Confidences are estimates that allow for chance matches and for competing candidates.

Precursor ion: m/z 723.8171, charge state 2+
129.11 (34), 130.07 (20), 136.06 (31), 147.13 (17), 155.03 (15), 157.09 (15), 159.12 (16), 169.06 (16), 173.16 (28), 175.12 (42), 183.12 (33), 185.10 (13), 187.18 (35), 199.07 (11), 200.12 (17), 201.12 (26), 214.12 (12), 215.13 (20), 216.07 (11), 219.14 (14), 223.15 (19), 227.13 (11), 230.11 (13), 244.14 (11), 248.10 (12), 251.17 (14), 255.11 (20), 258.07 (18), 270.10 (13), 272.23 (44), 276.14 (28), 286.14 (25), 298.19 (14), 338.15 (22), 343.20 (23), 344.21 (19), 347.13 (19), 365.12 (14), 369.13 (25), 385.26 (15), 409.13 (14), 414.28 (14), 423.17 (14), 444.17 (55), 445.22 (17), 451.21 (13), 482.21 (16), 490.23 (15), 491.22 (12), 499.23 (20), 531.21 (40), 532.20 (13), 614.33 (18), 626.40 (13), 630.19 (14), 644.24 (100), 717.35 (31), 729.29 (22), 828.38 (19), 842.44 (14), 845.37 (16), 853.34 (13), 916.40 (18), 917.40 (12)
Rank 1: LS[+79.9663]CFAQSVSPAEK
Confidence: 90%
PTMs: phosphorylation on S2
Protein: Fascin (Fscn1, Q61553)
Species: Mus musculus
Precursor neutral mass: 1445.620 Da
Order not shown by the fragments: L1-F4
Labelled peaks: 147.13 [y1 +K], 276.14 [y2 +E], 347.13 [y3 +A], 444.17 [y4 +P], 531.21 [y5 +S], 630.19 [y6 +V], 717.35 [y7 +S], 845.37 [y8 +Q], 423.17 [y8²⁺], 916.40 [y9 +A], 129.11 [y1-H2O], 828.38 [y8-NH3], 183.12 [b2-H3PO4], 286.14 [b3-H3PO4], 445.22 [y4 13C], 532.20 [y5 13C], 917.40 [y9 13C]

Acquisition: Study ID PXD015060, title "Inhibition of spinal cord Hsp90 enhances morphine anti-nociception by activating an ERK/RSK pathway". Source organism: Mus musculus. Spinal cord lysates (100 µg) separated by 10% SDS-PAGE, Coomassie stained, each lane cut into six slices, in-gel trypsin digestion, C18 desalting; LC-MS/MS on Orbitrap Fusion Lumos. Acquisition was done on Orbitrap Fusion Lumos. MS2 resolution: low (0.5 m/z tolerance).